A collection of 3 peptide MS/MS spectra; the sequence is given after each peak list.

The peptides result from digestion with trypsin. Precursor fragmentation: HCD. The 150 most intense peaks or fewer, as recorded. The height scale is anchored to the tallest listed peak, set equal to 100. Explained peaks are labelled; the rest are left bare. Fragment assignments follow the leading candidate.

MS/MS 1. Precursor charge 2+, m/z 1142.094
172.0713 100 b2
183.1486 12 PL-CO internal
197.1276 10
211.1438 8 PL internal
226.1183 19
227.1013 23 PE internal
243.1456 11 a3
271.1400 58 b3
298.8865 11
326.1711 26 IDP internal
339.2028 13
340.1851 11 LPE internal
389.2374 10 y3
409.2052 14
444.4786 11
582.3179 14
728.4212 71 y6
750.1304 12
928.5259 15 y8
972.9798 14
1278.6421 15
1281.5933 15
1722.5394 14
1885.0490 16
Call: GNVIDPLDM(ox)VDGISLPELLEK
Est. probability: 90%
Calculated mass: 2282.1716 Da | Bond coverage: 5 of 20

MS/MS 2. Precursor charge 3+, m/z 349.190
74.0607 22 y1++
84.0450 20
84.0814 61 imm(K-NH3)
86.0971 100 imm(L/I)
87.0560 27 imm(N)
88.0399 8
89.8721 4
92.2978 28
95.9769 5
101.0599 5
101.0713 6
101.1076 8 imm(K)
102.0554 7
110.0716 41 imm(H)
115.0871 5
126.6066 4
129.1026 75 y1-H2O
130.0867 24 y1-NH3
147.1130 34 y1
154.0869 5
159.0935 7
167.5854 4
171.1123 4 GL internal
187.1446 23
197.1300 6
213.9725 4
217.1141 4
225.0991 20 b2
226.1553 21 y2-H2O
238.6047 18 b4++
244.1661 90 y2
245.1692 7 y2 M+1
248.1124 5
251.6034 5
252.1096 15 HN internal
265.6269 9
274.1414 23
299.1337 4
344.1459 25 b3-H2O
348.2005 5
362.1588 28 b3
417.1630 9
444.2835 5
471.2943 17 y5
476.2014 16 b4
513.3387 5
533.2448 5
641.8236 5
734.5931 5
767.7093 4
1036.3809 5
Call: SHHNVGGLPK
Est. probability: 99%
Calculated mass: 1044.5465 Da | Bond coverage: 6 of 9

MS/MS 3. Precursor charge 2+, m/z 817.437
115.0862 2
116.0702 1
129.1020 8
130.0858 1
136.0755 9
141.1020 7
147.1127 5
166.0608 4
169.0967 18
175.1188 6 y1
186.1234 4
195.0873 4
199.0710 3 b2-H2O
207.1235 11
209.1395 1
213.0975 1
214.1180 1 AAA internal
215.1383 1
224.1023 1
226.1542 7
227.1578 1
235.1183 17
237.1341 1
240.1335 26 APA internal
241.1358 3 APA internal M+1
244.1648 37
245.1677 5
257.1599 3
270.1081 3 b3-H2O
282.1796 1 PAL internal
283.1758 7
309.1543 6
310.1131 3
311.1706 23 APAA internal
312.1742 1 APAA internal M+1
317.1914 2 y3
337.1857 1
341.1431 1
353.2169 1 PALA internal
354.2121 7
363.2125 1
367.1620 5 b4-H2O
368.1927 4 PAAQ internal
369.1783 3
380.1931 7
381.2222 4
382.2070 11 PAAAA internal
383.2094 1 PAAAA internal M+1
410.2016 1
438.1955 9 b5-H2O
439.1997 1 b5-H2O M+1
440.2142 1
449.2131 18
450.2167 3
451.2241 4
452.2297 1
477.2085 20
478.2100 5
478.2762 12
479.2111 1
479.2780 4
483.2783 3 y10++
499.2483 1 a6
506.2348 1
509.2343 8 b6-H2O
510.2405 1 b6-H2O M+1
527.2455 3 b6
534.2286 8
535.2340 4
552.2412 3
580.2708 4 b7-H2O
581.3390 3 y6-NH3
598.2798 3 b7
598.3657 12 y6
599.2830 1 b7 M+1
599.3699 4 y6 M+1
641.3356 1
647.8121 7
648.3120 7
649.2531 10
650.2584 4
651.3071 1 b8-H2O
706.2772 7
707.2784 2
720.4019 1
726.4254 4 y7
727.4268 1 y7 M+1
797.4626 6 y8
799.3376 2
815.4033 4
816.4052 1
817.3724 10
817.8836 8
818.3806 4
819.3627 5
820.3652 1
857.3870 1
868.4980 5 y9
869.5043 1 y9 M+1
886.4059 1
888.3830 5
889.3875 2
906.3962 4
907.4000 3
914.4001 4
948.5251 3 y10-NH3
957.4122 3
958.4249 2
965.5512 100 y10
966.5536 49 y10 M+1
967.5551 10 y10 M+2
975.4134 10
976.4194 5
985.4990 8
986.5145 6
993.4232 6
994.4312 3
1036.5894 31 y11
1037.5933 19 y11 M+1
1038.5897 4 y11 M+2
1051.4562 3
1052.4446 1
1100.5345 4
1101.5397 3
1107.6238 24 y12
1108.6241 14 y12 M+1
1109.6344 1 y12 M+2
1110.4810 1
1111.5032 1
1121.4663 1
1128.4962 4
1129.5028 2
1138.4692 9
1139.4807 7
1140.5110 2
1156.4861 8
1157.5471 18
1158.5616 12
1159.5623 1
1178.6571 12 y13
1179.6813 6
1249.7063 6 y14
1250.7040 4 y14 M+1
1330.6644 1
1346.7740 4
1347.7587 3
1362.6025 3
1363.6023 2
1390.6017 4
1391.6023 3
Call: ESAPAAAAPAAQPALAAR
Est. probability: 99%
Calculated mass: 1632.8584 Da | Bond coverage: 11 of 17